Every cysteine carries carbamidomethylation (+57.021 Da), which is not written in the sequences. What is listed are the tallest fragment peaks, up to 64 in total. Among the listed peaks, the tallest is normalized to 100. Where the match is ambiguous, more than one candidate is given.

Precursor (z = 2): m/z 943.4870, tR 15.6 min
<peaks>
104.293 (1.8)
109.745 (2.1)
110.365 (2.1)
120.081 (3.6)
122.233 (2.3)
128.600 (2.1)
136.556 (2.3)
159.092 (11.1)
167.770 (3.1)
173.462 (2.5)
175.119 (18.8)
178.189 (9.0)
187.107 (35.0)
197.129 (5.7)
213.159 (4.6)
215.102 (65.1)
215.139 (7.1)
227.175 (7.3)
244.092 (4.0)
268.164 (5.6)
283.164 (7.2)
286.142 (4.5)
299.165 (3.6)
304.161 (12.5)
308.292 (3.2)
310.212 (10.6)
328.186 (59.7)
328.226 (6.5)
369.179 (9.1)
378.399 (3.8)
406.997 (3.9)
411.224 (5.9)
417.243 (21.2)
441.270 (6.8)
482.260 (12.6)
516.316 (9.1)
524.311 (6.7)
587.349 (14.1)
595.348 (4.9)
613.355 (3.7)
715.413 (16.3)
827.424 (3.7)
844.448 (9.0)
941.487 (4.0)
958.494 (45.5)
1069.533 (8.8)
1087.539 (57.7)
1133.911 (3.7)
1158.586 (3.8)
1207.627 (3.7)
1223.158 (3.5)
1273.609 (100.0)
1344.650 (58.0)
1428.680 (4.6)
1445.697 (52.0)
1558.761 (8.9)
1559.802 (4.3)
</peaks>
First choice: DVLLTAWENEQAVIER (near certain, 99%)
Modified residues: none
Theoretical neutral mass: 1884.9581 Da
Matched intensity: 82%
Bonds covered: 14 of 15
Residues whose order the peaks leave open: D1-V2
Identified fragments: W immonium at 159.092 | y1 at 175.119 | a2 at 187.107 | int LT-H2O at 197.129 | int VL at 213.159 | b2 at 215.102 | int LT at 215.139 | int LL at 227.175 | int EN at 244.092 | y2 at 304.161 | b3 at 328.186 | y3 at 417.243 | b4 at 441.270 | y4 at 516.316 | b5-H2O at 524.311 | y5 at 587.349 | b6-H2O at 595.348 | b6 at 613.355 | y6 at 715.413 | y7-NH3 at 827.424 | y7 at 844.448 | y8 at 958.494 | y9-H2O at 1069.533 | y9 at 1087.539 | y10 at 1273.609 | y11 at 1344.650 | y12-NH3 at 1428.680 | y12 at 1445.697

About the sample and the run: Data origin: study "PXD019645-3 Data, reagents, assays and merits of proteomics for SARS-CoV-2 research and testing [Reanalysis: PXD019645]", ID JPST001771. Sample details: material: cells. Protein digestion was performed with trypsin. The measurements were made on Orbitrap Fusion Lumos.